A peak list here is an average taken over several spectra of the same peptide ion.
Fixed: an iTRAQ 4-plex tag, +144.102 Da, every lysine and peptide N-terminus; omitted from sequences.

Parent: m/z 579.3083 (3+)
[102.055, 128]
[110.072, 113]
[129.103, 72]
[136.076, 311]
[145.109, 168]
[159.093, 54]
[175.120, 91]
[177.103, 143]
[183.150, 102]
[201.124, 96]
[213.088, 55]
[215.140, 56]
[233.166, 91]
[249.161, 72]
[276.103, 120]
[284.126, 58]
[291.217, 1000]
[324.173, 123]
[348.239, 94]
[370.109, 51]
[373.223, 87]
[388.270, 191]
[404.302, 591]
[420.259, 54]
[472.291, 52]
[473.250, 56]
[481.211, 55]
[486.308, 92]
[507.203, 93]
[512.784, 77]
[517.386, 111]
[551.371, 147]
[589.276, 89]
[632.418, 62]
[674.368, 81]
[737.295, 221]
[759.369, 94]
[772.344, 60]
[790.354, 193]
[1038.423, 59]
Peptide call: WEESNLSNDLLK
Conf.: near certain, 99%
Modifications: only the fixed ones; Calculated monoisotopic mass: 1734.9032 Da; Intensity explained: 45%; Residues the ladder does not order: W1-E3, S4-N5, L6-N8
Matched peaks: 102.06: imm. E, 145.11: intact tag, 159.09: imm. W, 291.22: y1, 404.30: y2, 517.39: y3, 589.28: b3, 632.42: y4, 772.34: b5-H2O, 790.35: b5

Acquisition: Derived from Plasmodium falciparum. Dissociation method: HCD.